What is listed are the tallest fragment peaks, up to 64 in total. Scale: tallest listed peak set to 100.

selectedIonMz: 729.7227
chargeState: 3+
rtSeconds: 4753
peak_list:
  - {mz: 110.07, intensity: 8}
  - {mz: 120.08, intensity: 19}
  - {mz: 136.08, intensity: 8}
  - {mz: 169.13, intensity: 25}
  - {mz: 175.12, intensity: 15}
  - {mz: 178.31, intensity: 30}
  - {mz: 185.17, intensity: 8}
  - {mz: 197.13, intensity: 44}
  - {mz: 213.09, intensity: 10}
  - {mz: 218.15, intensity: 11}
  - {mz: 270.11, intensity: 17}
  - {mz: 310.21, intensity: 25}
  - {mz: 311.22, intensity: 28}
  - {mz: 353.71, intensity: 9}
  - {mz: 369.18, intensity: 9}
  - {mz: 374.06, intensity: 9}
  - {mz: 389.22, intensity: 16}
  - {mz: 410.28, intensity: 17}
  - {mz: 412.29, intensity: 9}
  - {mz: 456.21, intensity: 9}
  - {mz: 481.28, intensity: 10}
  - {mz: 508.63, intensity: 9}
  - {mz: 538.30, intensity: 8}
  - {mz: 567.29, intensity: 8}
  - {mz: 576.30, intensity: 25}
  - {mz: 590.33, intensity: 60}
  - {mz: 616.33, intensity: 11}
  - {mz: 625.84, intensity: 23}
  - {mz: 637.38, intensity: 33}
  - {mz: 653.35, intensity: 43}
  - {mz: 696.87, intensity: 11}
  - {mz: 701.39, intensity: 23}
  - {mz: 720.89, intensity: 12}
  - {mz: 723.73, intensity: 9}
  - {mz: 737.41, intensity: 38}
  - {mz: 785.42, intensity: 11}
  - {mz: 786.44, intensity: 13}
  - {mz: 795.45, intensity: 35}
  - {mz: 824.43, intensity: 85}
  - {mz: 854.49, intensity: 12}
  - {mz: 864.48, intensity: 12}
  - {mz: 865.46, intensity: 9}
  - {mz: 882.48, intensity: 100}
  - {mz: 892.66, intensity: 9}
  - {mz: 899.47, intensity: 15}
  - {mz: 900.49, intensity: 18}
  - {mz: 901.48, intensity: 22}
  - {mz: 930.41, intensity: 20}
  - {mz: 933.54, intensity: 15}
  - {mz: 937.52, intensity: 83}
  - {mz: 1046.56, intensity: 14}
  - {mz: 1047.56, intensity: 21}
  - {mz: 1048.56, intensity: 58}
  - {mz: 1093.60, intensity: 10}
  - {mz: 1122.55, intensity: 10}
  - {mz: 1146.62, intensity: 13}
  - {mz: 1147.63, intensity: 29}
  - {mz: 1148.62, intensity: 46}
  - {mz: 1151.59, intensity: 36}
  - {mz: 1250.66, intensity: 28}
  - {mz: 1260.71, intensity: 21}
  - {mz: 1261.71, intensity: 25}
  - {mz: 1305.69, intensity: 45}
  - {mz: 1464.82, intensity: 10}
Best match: RNPLGVSASPDGVLSFPFQAK
Chance of being right: 99%
PTMs: none
Elemental formula: C99H155N27O29
Monoisotopic mass: 2186.1484 Da
Mass error: -1.0 ppm
Share of listed intensity explained: 54%
Backbone bonds with an ion: 10 of 20
Protein match: FGENESH: predicted gene_5.20 protein (FGENESH: predicted gene_5.20, A0A0K3CA34)
Protein's organism: Rhodotorula toruloides
Measured neutral mass: 2186.146 Da
Matched peaks: 218.15 = y(2); 590.33 = y(5); 737.41 = y(6); 824.43 = y(7); 937.52 = y(8); 1093.60 = y(10); 1305.69 = y(12); 653.35 = y(12)^2; 696.87 = y(13)^2; 637.38 = b(6); 795.45 = b(8); 882.48 = b(9); 1151.59 = b(12); 576.30 = b(12)^2; 1250.66 = b(13); 625.84 = b(13)^2; 901.48 = y(18)-H2O^2; 353.71 = b(7)-H2O^2; 389.22 = b(8)-H2O^2; 864.48 = b(9)-H2O; 865.46 = b(9)-NH3; 567.29 = b(12)-H2O^2; 854.49 = a(9); 723.73 = precursor-H2O^3; 369.18 = internal PDGV; 120.08 = immonium F

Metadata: Organisms in this study: Yarrowia lipolytica and Rhodotorula toruloides. Proteins were digested with trypsin. Acquired with HCD fragmentation.